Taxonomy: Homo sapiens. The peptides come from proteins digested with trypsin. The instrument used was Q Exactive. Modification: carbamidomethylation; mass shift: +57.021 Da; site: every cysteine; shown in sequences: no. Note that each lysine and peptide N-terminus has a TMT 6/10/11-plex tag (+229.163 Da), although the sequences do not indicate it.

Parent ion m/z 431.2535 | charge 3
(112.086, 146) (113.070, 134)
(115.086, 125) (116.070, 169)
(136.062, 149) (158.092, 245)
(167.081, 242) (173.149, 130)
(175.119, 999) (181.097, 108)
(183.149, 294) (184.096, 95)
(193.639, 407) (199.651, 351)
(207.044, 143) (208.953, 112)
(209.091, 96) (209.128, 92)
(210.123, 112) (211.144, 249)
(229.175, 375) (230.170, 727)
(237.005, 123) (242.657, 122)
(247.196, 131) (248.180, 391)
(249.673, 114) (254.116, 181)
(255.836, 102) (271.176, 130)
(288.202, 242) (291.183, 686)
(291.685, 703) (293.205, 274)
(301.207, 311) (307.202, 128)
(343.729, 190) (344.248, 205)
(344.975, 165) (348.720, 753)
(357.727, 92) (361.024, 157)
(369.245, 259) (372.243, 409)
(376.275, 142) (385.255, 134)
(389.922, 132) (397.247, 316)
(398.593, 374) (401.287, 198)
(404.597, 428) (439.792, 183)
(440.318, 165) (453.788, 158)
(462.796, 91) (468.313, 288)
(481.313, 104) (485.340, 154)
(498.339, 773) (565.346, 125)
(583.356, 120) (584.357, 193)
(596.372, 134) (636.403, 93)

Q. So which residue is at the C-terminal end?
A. Arginine, written R.

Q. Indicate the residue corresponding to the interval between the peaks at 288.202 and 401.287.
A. A difference of 113.085 is observed; it matches leucine or isoleucine (L/I), residue mass 113.084.

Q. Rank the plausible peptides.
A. RVQT(+79.97)PLLR
Assignment confidence: 99%

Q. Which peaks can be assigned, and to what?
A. [(112.086, "immonium R-17"), (158.092, "y1-17"), (175.119, "y1"), (193.639, "b1^2"), (230.170, "cleaved tag"), (249.673, "y4^2"), (271.176, "y2-17"), (288.202, "y2"), (307.202, "b3^2"), (348.720, "b4-98^2"), (397.247, "b5-98^2"), (398.593, "p-98^3"), (401.287, "y3"), (453.788, "b6-98^2"), (468.313, "b2-17"), (481.313, "y4-17"), (485.340, "b2"), (498.339, "y4"), (596.372, "b3-17")]

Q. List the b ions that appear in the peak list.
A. b1, b2 and b3.

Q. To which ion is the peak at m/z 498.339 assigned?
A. The ion at m/z 498.339 is y4, corresponding to the last 4 residues (PLLR), charge 1+.

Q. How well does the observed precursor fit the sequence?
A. Computed m/z 431.2531, giving +0.8 ppm error.

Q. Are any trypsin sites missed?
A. The enzyme failed to cut after R1, giving a count of 1.